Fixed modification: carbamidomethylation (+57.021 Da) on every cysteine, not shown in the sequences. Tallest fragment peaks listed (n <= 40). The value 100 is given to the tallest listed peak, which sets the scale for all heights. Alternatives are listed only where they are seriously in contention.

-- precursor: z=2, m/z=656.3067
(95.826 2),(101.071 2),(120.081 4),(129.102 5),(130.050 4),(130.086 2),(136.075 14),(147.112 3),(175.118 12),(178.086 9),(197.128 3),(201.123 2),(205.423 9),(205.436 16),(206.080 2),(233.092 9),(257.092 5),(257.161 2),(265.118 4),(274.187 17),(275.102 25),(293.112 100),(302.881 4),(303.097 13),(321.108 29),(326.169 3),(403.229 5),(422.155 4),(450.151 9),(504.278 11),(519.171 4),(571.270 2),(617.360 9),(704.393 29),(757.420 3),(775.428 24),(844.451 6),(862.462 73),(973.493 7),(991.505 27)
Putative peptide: (+42.01)-DYESASLTEVR (prob. 80%)
Peaks accounted for: 130.050 (a_1), 136.075 (immonium Y), 175.118 (y_1), 201.123 (SL internal), 257.161 (y_2-17), 274.187 (y_2), 293.112 (a_2), 303.097 (b_2-18), 321.108 (b_2), 403.229 (y_3), 422.155 (a_3), 450.151 (b_3), 504.278 (y_4), 519.171 (b_4-18), 617.360 (y_5), 704.393 (y_6), 757.420 (y_7-18), 775.428 (y_7), 844.451 (y_8-18), 862.462 (y_8), 973.493 (y_9-18), 991.505 (y_9)

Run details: Sample organism: Mus musculus. Recorded for this sample: treatment: IgG control pull-down. Protease for the digest: trypsin. MS2 spectra: HCD, acquired on Q Exactive.